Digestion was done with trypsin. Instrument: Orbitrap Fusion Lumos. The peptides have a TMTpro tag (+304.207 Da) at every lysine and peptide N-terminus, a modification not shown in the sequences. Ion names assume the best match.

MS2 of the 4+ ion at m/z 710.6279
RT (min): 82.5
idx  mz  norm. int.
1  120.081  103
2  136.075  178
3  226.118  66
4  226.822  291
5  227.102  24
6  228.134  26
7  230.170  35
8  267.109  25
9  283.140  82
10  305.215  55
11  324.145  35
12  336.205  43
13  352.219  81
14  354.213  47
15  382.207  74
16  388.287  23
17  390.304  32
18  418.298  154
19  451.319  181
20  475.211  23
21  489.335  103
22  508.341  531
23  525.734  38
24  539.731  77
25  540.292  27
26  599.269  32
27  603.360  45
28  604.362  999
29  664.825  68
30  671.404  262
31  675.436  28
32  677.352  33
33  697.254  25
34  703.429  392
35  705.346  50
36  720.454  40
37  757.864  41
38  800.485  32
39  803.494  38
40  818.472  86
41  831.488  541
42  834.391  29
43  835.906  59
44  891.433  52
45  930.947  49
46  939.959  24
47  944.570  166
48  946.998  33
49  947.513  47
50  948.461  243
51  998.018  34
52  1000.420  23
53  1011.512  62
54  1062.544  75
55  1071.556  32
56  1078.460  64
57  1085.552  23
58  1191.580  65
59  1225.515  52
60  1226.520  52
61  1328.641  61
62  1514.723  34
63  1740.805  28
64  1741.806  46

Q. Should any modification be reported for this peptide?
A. No, nothing to report.

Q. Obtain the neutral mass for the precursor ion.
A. First m/z − 1.00728, then × 4: 2838.482 Da.

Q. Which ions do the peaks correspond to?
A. 451.319 (y1 +K); 508.341 (y2 +G); 671.404 (y3 +Y); 336.205 (y3^2); 818.472 (y4 +F); 947.513 (y5 +E); 1062.544 (y6 +D); 1191.580 (y7 +E); 1328.641 (y8 +H); 664.825 (y8^2); 1514.723 (y9 +W); 757.864 (y9^2); 835.906 (y11^2 +GV); 948.461 (y13^2 +PQ); 418.298 (b1 +I); 489.335 (b2 +A); 604.362 (b3 +D); 703.429 (b4 +V); 831.488 (b5 +Q); 944.570 (b6 +L); 946.998 (b14^2); 1011.512 (b15^2 +E); 891.433 (y12-NH3^2); 939.959 (y13-NH3^2); 390.304 (a1); 675.436 (a4); 803.494 (a5); 226.118 (internal PQ); 228.134 (internal VQ); 267.109 (internal HE); 283.140 (internal PQG); 324.145 (internal WH); 382.207 (internal PQGV); 705.346 (internal PQGVWH); 120.081 (imm F); 136.075 (imm Y); 305.215 (whole tag)

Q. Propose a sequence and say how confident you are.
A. IADVQLPQGVWHEDEFYGK (0.99)

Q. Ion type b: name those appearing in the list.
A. b1, b2, b3, b4, b5, b6, b14 and b15.